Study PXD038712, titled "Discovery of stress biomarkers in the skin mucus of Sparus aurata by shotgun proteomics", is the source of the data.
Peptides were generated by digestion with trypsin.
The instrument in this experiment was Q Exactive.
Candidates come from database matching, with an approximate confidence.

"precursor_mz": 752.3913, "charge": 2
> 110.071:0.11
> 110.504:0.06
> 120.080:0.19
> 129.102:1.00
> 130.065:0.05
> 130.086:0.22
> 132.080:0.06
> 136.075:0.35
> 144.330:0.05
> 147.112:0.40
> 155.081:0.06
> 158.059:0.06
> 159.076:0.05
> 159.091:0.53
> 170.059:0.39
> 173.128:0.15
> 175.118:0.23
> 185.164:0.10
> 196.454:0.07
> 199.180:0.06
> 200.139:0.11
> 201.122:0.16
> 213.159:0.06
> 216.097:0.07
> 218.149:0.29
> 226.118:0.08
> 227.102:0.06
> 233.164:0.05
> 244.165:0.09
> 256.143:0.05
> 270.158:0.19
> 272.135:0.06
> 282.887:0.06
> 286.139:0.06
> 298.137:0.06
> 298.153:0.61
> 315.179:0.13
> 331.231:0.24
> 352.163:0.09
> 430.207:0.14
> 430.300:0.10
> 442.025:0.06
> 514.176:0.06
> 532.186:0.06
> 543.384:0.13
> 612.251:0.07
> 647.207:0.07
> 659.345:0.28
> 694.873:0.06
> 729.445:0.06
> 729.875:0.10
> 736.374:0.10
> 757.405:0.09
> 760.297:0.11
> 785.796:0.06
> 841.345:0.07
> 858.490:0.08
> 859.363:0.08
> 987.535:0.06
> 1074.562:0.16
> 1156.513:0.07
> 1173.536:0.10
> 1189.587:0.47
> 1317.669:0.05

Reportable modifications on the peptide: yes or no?
No, there is none to report.

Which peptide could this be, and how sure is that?
* WKDSEEADLVLAK: 99%

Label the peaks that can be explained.
m/z 147.112: y1
m/z 218.149: y2
m/z 331.231: y3
m/z 430.300: y4
m/z 543.384: y5
m/z 729.445: y7
m/z 858.490: y8
m/z 987.535: y9
m/z 1074.562: y10
m/z 1189.587: y11
m/z 659.345: y12^2
m/z 315.179: b2
m/z 430.207: b3
m/z 1173.536: b10
m/z 129.102: y1-H2O
m/z 130.086: y1-NH3
m/z 200.139: y2-H2O
m/z 201.122: y2-NH3
m/z 298.153: b2-NH3
m/z 1156.513: b10-NH3
m/z 185.164: internal LV-CO
m/z 213.159: internal LV
m/z 159.091: imm(W)